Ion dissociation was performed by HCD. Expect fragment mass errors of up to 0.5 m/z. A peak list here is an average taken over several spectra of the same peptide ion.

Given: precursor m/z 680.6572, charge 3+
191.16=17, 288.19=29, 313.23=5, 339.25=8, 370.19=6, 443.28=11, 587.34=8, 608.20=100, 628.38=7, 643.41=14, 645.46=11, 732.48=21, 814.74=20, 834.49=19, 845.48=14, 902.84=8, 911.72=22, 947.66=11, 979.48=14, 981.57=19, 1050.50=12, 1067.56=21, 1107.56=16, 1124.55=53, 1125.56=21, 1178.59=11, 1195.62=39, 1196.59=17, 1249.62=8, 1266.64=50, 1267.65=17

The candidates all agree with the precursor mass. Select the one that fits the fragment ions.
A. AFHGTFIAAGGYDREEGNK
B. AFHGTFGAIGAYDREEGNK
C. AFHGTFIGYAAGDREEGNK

A, peptide AFHGTFIAAGGYDREEGNK.

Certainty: 0.99
Peaks accounted for:
608.20	y17+++
1124.55	y10
1266.64	y12
1195.62	y11
911.72	y17++
732.48	y6
1125.56	y10 isotope
1067.56	y9
814.74	y15++
1267.65	y12 isotope
191.16	a2
1196.59	y11 isotope
1107.56	y10-NH3
643.41	b6-H2O
845.48	b8
1050.50	y9-NH3
947.66	b18++
1178.59	y11-NH3
1249.62	y12-NH3
339.25	b3-NH3